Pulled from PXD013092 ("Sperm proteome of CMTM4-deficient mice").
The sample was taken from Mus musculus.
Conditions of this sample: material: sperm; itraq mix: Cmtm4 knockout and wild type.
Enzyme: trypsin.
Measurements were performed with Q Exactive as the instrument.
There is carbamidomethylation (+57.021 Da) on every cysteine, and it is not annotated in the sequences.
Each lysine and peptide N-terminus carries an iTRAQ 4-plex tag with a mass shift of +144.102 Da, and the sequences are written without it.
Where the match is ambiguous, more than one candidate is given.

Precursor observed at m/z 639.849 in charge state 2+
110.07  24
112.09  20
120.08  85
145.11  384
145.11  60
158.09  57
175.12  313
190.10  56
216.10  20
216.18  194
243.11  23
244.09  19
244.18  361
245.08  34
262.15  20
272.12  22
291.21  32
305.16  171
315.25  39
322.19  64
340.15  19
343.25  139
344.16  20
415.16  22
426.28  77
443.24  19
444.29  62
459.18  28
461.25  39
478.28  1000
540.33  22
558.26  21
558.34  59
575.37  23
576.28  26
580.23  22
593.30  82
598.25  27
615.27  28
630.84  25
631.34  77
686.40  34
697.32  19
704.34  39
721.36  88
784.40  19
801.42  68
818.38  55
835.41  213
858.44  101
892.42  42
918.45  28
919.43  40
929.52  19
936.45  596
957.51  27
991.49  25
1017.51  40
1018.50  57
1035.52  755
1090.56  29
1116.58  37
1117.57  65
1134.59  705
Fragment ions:
  175.12 y1 +R
  322.19 y2 +F
  478.28 y4 +GV
  593.30 y5 +D
  721.36 y6 +Q
  835.41 y7 +N
  936.45 y8 +T
  1035.52 y9 +V
  244.18 b1 +V
  343.25 b2 +V
  444.29 b3 +T
  558.34 b4 +N
  686.40 b5 +Q
  801.42 b6 +D
  858.44 b7 +G
  957.51 b8 +V
  158.09 y1-NH3
  305.16 y2-NH3
  461.25 y4-NH3
  576.28 y5-NH3
  704.34 y6-NH3
  818.38 y7-NH3
  918.45 y8-H2O
  919.43 y8-NH3
  1017.51 y9-H2O
  1018.50 y9-NH3
  426.28 b3-H2O
  540.33 b4-H2O
  784.40 b6-NH3
  216.18 a1
  315.25 a2
  929.52 a8
  630.84 prec-H2O^2
  631.34 prec-NH3^2
  216.10 internal TN
  243.11 internal NQ
  244.09 internal QD
  272.12 internal DGV
  344.16 internal TNQ
  415.16 internal NQDG
  459.18 internal TNQD
  112.09 immonium R-NH3
  120.08 immonium F
  145.11 tag ion
Candidates, best first: {"VVTNQDGVFR": 0.99}
Elemental formula: C53[13C]3H91N16[15N]O17
Calculated mass: 1277.6850 Da
Share of listed intensity explained: 81%
Bonds covered: 9 of 9
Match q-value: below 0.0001
Order not shown by the fragments: none